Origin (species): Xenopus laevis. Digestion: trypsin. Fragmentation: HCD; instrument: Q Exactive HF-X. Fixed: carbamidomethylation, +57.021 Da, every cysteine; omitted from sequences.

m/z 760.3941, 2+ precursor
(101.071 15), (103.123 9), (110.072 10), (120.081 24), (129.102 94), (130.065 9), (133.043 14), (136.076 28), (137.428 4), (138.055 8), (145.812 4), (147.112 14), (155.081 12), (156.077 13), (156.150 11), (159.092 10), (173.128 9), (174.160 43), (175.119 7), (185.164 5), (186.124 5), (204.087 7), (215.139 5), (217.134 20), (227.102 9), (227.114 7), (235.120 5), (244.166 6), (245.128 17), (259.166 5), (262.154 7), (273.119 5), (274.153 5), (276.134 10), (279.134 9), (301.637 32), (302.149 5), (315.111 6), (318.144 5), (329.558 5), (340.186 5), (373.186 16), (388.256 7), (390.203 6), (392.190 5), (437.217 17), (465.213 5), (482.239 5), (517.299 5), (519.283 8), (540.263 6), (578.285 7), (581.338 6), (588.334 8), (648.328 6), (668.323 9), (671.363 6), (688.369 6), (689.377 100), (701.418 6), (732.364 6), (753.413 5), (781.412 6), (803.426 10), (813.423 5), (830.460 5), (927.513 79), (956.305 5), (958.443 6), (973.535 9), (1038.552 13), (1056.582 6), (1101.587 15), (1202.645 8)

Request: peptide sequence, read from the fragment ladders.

The precursor sits at m/z 760.3941 with charge 2+, so the neutral mass is 1518.774 Da.

y ions read from the C-terminal end; the starting point is water plus a proton (19.018):
y1 147.112: +128.094 = K
y3 388.256: +241.144 = tentatively L/I + Q, order unknown
y4 517.299: +129.043 = E
y5 588.334: +71.035 = A
y6 701.418: +113.084 = L/I
y7 830.460: +129.042 = E
y8 927.513: +97.053 = P
y10 1202.645: +275.132 = tentatively F + Q, or K + M(+15.99), order unknown
Difference between MH+ and the last y ion: 317.14 = tentatively M + W, order unknown

From a start of one proton (1.007), the b ions read from the N-terminal end:
b(n) 318.144: +317.137 = tentatively M + W, order unknown
b(n) 465.213: +147.069 = F

Across the two ladders, b 465.213 to the complement of y 927.513: 128.06 = Q

Putting the steps together: <317.137>FQPELAE<241.144>K. This is not a full sequence. L is written for L/I.

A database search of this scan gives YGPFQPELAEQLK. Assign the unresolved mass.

317.137 = YGP (calculated 317.138)
241.144 = QL (calculated 241.143)
Calculated mass 1518.772 Da; observed 1518.774 Da.

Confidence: 0.99
Peak identities: y1 = 147.112, y3 = 388.256, y4 = 517.299, y5 = 588.334, y6 = 701.418, y7 = 830.460, y8 = 927.513, y10 = 1202.645, b3 = 318.144, b4 = 465.213, y1-H2O = 129.102, y9-NH3 = 1038.552, y9-H2O++ = 519.283, a4 = 437.217, internal-GPF = 302.149, internal-PEL = 340.186, internal-PFQ = 373.186, internal-PELAE = 540.263, internal-PELAEQ = 668.323, imm(Q) = 101.071, imm(F) = 120.081, imm(Y) = 136.076